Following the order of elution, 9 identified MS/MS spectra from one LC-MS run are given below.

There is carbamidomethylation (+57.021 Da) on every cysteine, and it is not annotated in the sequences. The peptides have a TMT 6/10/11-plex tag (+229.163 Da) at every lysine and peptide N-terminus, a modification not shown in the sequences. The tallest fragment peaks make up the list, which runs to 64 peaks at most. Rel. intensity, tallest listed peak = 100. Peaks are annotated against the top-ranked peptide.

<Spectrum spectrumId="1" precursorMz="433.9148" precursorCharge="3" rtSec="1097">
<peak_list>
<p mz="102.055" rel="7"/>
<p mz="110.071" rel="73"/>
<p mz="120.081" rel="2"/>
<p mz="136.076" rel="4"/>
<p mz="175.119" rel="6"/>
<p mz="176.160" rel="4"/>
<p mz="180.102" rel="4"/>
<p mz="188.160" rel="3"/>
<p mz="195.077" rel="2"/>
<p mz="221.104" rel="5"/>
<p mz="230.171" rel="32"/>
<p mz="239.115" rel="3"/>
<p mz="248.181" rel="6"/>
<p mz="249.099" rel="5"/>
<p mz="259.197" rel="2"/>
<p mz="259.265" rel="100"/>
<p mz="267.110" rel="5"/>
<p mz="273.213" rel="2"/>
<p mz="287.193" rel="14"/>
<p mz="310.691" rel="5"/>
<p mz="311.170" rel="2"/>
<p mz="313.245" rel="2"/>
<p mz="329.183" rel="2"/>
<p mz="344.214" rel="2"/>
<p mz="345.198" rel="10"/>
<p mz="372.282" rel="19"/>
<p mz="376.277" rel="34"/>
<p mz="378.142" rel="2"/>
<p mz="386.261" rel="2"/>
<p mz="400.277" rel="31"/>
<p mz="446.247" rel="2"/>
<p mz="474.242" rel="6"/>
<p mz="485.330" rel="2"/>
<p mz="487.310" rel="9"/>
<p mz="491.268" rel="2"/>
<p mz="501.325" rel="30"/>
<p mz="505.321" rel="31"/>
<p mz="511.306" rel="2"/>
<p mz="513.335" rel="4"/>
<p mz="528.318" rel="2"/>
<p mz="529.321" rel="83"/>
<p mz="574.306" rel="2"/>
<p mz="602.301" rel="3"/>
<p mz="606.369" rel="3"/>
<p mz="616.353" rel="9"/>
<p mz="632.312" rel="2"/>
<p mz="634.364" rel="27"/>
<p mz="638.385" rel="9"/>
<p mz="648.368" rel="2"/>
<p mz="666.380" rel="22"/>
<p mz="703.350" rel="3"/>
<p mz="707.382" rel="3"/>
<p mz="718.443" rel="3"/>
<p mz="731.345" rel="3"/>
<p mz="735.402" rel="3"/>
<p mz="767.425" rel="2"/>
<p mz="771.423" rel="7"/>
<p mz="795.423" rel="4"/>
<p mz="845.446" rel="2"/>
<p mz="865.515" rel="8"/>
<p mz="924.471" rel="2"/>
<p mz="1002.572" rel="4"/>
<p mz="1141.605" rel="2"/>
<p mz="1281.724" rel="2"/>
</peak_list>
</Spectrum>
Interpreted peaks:
376.277  y1 +K
505.321  y2 +E
634.364  y3 +E
771.423  y4 +H
287.193  b1 +G
400.277  b2 +L
529.321  b3 +E
666.380  b4 +H
795.423  b5 +E
924.471  b6 +E
487.310  y2-H2O
616.353  y3-H2O
511.306  b3-H2O
648.368  b4-H2O
259.197  a1
372.282  a2
501.325  a3
638.385  a4
767.425  a5
239.115  internal EH-CO
249.099  internal EH-H2O
267.110  internal EH
102.055  Imm-E
110.071  Imm-H
230.171  intact tag
Likeliest peptide: GLEHEEK (99%)
Protein match: Aspartyl/glutamyl-tRNA(Asn/Gln) amidotransferase subunit B (gatB, O30509); Species: Bacillus subtilis

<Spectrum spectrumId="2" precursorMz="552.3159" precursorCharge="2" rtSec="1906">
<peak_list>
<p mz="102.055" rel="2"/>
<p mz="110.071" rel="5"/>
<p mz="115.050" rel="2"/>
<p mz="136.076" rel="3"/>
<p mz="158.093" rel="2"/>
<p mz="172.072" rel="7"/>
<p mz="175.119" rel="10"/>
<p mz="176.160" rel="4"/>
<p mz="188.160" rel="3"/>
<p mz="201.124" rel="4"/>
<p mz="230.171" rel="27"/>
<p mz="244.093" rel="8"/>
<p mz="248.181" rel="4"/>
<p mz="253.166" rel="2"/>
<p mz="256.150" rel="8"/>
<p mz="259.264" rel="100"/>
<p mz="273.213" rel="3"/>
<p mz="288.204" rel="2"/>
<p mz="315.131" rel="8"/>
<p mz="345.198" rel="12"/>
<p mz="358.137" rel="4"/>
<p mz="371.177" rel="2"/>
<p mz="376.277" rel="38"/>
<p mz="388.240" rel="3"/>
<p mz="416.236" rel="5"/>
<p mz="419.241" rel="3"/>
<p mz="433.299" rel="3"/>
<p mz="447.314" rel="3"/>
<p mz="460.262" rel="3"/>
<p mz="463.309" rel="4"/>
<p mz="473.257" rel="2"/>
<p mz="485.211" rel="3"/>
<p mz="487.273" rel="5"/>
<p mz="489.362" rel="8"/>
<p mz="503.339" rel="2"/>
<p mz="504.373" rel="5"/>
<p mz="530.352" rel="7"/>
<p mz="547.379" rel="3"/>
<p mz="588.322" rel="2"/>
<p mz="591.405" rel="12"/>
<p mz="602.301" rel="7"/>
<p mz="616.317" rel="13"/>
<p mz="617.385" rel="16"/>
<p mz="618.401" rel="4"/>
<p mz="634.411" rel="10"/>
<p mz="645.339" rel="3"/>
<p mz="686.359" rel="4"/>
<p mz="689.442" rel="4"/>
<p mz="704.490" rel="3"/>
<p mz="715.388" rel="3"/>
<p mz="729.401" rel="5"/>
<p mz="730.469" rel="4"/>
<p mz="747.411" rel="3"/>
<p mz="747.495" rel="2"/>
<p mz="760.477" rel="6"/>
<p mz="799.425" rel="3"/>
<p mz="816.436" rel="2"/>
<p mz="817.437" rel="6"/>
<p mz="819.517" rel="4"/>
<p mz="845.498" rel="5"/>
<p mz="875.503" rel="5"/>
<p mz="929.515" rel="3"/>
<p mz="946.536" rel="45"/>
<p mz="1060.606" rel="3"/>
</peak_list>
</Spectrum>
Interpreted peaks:
175.119  y1 +R
288.204  y2 +I
345.198  b1 +D
473.257  b2 +Q
602.301  b3 +E
715.388  b4 +I
816.436  b5 +T
929.515  b6 +I
158.093  y1-NH3
102.055  Imm-E
230.171  intact tag
Likeliest peptide: DQEITIR (90%)
Protein match: Sulfite reductase [NADPH] hemoprotein beta-component (cysI, O32213); Species: Bacillus subtilis

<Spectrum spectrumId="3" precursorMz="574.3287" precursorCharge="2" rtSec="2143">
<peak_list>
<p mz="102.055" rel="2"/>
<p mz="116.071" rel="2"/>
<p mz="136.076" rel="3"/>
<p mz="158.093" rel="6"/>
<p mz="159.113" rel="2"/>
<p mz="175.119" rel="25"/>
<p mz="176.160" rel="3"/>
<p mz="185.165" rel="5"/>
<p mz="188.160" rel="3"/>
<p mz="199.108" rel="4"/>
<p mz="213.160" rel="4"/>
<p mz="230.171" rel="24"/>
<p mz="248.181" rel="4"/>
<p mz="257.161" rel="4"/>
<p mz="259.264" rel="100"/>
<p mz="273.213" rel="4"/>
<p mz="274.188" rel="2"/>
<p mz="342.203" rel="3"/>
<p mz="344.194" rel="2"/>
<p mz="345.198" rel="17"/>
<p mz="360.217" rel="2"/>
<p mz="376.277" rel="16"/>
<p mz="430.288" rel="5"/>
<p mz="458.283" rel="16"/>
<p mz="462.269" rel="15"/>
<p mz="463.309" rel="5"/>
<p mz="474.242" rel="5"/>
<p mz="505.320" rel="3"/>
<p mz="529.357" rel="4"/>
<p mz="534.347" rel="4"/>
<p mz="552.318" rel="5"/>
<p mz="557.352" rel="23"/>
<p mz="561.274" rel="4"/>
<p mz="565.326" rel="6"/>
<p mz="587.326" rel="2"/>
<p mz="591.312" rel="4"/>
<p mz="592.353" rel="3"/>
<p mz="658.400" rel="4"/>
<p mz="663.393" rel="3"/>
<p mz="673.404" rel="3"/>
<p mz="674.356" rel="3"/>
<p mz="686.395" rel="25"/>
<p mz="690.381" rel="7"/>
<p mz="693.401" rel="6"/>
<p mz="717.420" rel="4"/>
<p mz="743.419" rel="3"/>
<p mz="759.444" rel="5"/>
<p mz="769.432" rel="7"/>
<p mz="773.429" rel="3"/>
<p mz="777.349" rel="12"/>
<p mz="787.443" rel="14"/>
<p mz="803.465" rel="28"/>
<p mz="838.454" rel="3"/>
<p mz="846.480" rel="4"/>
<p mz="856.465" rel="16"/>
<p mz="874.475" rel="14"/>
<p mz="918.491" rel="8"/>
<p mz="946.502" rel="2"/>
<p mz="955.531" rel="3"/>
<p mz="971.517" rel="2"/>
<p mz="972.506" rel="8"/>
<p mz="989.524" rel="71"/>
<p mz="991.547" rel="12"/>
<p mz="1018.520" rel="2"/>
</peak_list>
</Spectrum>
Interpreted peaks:
175.119  y1 +R
274.188  y2 +V
462.269  y4 +TS
591.312  y5 +E
690.381  y6 +V
803.465  y7 +L
345.198  b1 +D
458.283  b2 +L
557.352  b3 +V
686.395  b4 +E
787.443  b5 +T
874.475  b6 +S
158.093  y1-NH3
257.161  y2-NH3
344.194  y3-NH3
769.432  b5-H2O
856.465  b6-H2O
955.531  b7-H2O
430.288  a2
529.357  a3
658.400  a4
759.444  a5
846.480  a6
565.326  p-H2O^2
342.203  internal LVE
102.055  Imm-E
230.171  intact tag
Likeliest peptide: DLVETSVR (99%)
Protein match: ATP-dependent protease ATPase subunit ClpY (clpY, P39778); Species: Bacillus subtilis

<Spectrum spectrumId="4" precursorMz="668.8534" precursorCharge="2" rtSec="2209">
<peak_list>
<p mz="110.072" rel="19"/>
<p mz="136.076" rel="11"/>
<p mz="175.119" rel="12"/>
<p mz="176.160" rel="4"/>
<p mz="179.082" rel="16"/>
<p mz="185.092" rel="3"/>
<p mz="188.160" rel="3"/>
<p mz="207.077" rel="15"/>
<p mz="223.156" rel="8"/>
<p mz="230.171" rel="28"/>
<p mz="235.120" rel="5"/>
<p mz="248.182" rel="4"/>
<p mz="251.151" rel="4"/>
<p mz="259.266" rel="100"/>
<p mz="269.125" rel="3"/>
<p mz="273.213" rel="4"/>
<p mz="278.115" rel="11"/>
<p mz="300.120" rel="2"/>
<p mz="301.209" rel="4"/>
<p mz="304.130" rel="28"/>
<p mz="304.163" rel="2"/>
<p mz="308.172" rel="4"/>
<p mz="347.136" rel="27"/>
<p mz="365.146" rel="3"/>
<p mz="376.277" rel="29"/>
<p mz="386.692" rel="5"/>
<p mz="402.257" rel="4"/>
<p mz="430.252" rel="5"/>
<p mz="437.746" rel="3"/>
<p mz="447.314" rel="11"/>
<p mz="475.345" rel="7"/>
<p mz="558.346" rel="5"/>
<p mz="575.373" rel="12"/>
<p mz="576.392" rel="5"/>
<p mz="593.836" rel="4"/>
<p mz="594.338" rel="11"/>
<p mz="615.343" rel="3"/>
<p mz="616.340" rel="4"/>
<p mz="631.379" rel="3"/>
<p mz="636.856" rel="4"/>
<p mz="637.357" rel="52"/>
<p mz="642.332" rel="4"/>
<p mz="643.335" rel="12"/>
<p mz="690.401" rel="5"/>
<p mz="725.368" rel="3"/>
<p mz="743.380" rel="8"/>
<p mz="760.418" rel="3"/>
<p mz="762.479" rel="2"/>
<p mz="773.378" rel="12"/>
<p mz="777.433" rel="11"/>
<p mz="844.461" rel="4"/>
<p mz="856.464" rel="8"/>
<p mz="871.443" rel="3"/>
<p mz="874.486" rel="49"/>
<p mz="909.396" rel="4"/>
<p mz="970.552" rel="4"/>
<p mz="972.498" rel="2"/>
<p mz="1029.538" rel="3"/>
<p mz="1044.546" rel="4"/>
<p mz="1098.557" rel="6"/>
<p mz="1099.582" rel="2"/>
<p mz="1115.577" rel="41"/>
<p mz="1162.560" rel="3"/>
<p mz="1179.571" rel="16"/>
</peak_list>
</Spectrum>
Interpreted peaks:
175.119  y1 +R
304.163  y2 +E
631.379  y5 +TLL
760.418  y6 +E
301.209  b1 +A
430.252  b2 +E
972.498  y8-CH4SO
642.332  b4-CH4SO
743.380  b5-CH4SO
856.464  b6-CH4SO
273.213  a1
402.257  a2
636.856  p-CH4SO^2
230.171  intact tag
Likeliest peptide: AEM(ox)ETLLER (90%)
Protein match: Uncharacterized protein YcgL (ycgL, P94389); Species: Bacillus subtilis

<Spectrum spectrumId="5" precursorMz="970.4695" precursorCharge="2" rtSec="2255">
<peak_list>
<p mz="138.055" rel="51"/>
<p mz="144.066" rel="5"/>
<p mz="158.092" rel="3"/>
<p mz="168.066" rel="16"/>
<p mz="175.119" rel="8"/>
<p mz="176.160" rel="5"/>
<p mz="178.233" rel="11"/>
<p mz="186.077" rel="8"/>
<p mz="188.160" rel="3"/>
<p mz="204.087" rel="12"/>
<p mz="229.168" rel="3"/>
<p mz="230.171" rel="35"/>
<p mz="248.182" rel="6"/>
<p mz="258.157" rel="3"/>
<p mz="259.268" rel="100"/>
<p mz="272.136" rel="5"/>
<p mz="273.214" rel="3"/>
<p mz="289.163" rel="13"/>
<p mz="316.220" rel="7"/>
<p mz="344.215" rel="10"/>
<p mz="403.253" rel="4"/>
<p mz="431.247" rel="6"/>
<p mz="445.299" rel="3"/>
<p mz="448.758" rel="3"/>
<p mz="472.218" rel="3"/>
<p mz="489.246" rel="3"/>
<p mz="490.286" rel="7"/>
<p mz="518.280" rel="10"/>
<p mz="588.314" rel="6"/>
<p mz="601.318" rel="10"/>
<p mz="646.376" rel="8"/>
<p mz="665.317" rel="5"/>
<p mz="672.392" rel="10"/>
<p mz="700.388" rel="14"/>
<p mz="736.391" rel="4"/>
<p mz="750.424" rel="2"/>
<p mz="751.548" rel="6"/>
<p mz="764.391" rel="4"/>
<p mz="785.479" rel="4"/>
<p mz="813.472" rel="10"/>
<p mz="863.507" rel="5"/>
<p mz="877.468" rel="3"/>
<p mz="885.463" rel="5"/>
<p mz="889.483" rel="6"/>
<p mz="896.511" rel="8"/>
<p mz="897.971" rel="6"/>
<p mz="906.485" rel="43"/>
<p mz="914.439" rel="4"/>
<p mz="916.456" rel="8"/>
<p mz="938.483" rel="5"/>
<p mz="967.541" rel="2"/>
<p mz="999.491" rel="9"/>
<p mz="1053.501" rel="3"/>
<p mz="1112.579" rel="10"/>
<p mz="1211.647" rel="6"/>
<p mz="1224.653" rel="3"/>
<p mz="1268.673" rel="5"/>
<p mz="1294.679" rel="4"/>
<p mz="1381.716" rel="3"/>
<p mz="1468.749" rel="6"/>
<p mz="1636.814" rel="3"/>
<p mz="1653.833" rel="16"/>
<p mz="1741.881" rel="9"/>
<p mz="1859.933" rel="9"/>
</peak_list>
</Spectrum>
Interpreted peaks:
175.119  y1 +R
289.163  y2 +N
489.246  y4 +AE
588.314  y5 +V
916.456  y8 +AQE
344.215  b1 +N
431.247  b2 +S
518.280  b3 +S
665.317  b4 +M(ox)
764.391  b5 +V
877.468  b6 +L
158.092  y1-NH3
272.136  y2-NH3
472.218  y4-NH3
999.491  y9-CH4SO
1112.579  y10-CH4SO
1211.647  y11-CH4SO
601.318  b4-CH4SO
700.388  b5-CH4SO
813.472  b6-CH4SO
316.220  a1
403.253  a2
490.286  a3
736.391  a5
938.483  p-CH4SO^2
230.171  intact tag
Likeliest peptide: NSSM(ox)VLM(ox)AQEVAENR (99%)
Protein match: Phosphate acyltransferase (plsX, P71018); Species: Bacillus subtilis

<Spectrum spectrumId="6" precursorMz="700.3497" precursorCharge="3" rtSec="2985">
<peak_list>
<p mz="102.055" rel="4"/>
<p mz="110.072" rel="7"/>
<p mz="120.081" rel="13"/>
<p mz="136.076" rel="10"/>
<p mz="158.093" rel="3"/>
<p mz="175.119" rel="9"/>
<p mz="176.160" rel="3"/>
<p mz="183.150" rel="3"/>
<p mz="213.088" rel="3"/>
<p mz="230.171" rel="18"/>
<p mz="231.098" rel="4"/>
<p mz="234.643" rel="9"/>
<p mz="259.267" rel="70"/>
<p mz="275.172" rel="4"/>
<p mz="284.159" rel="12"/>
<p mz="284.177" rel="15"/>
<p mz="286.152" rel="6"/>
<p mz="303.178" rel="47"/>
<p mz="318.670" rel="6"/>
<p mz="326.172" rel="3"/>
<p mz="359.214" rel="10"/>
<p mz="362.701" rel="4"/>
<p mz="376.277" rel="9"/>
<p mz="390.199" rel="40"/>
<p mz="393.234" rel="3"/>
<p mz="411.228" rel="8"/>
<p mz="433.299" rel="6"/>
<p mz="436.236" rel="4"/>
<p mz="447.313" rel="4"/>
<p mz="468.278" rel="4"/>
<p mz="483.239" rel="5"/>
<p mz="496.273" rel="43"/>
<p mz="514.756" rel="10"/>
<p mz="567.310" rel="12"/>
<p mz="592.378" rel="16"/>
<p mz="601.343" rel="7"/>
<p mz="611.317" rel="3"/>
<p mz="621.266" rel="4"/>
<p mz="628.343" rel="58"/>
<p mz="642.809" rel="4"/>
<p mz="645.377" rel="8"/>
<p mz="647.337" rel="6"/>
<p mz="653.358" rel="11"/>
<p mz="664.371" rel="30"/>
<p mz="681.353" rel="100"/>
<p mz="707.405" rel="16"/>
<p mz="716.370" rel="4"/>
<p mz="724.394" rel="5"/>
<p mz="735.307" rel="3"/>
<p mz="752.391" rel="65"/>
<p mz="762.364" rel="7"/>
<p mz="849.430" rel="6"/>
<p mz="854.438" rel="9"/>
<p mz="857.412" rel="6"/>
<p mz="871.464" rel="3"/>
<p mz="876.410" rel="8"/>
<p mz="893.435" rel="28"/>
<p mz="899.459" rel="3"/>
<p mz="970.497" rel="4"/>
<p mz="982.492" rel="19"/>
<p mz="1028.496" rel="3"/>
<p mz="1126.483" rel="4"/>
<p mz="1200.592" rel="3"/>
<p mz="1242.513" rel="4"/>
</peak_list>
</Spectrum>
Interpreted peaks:
175.119  y1 +R
303.178  y2 +Q
628.343  y5 +PID
857.412  y7 +ND
970.497  y8 +L
1200.592  y10 +TE
359.214  b1 +E
496.273  b2 +H
567.310  b3 +A
284.159  b3^2
681.353  b4 +N
752.391  b5 +A
899.459  b6 +F
158.093  y1-NH3
286.152  y2-NH3
611.317  y5-NH3
982.492  b7-H2O
468.278  a2
653.358  a4
724.394  a5
871.464  a6
213.088  internal DP
231.098  internal TE
326.172  internal DPI
102.055  Imm-E
110.072  Imm-H
120.081  Imm-F
230.171  intact tag
Likeliest peptide: EHANAFTELNDPIDQR (99%)
Protein match: Lysine--tRNA ligase (lysS, P37477); Species: Bacillus subtilis

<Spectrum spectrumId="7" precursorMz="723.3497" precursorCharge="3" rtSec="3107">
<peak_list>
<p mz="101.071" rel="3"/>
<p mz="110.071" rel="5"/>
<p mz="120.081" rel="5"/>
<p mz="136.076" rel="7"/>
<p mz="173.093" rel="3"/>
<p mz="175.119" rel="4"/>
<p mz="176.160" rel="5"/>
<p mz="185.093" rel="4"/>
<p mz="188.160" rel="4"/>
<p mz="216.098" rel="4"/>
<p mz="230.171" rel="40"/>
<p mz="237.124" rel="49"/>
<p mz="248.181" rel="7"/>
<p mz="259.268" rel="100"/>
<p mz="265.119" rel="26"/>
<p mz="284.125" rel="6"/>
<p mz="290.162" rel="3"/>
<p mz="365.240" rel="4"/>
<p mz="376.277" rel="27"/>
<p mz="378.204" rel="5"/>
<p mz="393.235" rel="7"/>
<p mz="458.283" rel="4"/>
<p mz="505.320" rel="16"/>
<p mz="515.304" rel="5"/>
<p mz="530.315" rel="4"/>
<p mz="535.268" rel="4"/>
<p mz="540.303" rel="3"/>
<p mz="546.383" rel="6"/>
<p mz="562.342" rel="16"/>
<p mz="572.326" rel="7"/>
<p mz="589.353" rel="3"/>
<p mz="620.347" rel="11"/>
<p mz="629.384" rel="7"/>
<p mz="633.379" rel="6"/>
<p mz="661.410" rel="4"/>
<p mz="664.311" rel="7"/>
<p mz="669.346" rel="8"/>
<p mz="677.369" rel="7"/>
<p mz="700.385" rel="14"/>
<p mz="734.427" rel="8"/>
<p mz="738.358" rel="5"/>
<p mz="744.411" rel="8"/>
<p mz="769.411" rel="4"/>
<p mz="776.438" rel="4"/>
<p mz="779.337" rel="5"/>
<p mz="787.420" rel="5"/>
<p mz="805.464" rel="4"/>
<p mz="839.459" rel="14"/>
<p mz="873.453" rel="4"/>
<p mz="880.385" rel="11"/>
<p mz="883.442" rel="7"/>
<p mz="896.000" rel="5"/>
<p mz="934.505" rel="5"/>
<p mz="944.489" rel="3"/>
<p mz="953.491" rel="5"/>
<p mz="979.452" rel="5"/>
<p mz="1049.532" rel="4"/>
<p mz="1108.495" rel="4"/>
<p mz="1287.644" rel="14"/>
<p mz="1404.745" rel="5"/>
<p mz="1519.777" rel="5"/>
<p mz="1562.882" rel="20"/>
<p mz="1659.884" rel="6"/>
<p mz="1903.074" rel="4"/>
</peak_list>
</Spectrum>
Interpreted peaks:
175.119  y1 +R
535.268  y4 +ICS
664.311  y5 +E
779.337  y6 +D
880.385  y7 +T
979.452  y8 +V
1108.495  y9 +E
458.283  b2 +DI
515.304  b3 +G
572.326  b4 +G
700.385  b5 +Q
787.420  b6 +S
769.411  b6-H2O
101.071  Imm-Q
230.171  intact tag
Likeliest peptide: DIGGQSTTAEVTDEICSR (90%)
Protein match: Probable tartrate dehydrogenase/decarboxylase (ycsA, P42958); Species: Bacillus subtilis

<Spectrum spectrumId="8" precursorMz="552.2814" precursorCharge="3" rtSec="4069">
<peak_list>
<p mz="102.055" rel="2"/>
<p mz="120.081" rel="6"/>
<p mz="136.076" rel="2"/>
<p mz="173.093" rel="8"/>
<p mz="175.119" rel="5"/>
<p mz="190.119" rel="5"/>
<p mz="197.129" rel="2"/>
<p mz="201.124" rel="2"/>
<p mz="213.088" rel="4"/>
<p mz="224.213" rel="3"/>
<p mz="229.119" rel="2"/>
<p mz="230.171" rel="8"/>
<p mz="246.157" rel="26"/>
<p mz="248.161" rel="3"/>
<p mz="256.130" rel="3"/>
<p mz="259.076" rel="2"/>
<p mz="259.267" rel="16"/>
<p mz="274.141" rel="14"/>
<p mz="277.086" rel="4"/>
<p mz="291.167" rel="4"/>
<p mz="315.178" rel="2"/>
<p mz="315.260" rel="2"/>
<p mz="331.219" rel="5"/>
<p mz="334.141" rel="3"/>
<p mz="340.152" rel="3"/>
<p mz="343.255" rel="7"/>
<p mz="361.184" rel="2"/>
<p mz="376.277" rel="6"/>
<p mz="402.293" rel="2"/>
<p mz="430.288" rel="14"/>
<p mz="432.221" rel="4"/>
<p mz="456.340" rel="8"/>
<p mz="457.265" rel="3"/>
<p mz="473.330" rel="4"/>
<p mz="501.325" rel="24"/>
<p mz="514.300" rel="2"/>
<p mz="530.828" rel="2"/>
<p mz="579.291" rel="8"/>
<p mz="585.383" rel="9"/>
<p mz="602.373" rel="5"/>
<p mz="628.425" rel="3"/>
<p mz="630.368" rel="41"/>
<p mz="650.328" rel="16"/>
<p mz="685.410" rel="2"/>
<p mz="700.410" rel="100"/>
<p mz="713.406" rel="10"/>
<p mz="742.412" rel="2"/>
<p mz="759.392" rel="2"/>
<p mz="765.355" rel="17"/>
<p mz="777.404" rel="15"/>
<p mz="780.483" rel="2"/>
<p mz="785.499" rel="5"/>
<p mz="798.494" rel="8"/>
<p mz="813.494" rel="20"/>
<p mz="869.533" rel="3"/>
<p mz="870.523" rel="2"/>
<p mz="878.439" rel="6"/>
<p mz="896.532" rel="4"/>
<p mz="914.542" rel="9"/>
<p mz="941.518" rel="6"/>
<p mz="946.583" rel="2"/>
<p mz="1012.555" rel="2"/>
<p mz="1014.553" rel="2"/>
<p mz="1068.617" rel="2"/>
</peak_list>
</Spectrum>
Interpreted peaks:
175.119  y1 +R
246.157  y2 +A
361.184  y3 +D
432.221  y4 +A
579.291  y5 +F
650.328  y6 +A
765.355  y7 +D
878.439  y8 +I
331.219  b1 +T
430.288  b2 +V
501.325  b3 +A
630.368  b4 +E
777.404  b5 +M(ox)
713.406  b5-CH4SO
759.392  b5-H2O
941.518  b7-CH4SO
1012.555  b8-CH4SO
402.293  a2
473.330  a3
602.373  a4
334.141  internal DAF
102.055  Imm-E
120.081  Imm-F
230.171  intact tag
Likeliest peptide: TVAEM(ox)IDAFADAR (99%)
Protein match: 1,4-dihydroxy-2-naphthoyl-CoA synthase (menB, P23966); Species: Bacillus subtilis

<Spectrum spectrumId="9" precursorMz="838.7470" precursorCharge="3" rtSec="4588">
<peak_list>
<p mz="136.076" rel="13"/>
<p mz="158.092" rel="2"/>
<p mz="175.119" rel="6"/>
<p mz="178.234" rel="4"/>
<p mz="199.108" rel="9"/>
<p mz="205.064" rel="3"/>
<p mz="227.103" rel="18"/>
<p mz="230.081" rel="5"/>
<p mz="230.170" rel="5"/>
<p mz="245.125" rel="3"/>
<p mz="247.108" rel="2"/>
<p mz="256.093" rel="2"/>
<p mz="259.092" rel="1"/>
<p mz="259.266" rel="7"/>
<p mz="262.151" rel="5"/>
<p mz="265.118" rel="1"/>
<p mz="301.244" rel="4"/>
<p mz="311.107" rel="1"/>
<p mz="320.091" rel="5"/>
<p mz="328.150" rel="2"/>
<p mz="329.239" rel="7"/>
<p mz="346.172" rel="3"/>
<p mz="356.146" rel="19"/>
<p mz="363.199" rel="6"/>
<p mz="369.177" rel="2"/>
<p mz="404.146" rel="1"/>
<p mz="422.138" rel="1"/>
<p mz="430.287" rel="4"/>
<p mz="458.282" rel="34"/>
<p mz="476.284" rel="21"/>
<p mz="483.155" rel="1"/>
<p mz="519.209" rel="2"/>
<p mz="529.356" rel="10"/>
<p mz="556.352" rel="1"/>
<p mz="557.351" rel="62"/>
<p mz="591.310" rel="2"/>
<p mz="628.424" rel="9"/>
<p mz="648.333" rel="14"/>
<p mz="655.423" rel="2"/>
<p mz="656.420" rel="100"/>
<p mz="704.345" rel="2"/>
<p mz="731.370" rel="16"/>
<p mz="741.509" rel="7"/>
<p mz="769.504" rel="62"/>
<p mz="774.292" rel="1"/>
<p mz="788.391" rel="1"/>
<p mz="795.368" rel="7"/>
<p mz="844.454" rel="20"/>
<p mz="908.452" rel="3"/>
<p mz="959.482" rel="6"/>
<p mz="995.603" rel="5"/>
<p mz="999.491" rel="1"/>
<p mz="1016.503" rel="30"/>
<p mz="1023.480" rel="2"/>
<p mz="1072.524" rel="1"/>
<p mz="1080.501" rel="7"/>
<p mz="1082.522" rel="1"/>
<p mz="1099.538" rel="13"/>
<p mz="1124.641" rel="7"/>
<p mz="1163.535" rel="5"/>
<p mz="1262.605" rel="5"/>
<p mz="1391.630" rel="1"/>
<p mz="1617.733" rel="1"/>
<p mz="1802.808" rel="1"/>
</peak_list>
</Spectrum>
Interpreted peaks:
175.119  y1 +R
262.151  y2 +S
363.199  y3 +T
476.284  y4 +I
591.310  y5 +D
648.333  y6 +G
795.368  y7 +M(ox)
908.452  y8 +I
1023.480  y9 +D
1080.501  y10 +G
329.239  b1 +V
458.282  b2 +E
557.351  b3 +V
656.420  b4 +V
769.504  b5 +I
995.603  b7 +PE
1124.641  b8 +E
158.092  y1-NH3
245.125  y2-NH3
346.172  y3-NH3
731.370  y7-CH4SO
844.454  y8-CH4SO
959.482  y9-CH4SO
1016.503  y10-CH4SO
1163.535  y11-CH4SO
301.244  a1
430.287  a2
529.356  a3
628.424  a4
741.509  a5
199.108  internal PE-CO
205.064  internal M(ox)G
227.103  internal PE
259.092  internal EE
311.107  internal YM(ox)
320.091  internal M(ox)GD
356.146  internal PEE
483.155  internal YM(ox)GD
519.209  internal PEEY
136.076  Imm-Y
230.170  intact tag
Likeliest peptide: VEVVIPEEYM(ox)GDIM(ox)GDITSR (99%)
Protein match: Elongation factor G (fusA, P80868); Species: Bacillus subtilis

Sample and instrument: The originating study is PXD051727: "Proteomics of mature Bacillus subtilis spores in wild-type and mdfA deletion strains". This one is from Bacillus subtilis PY79. Conditions of this sample: strain: PY79; material: mature spores; extract: high pH reversed-phase peptide fraction; fraction: 1. Protein digestion was performed with trypsin. These spectra were measured on Orbitrap Fusion.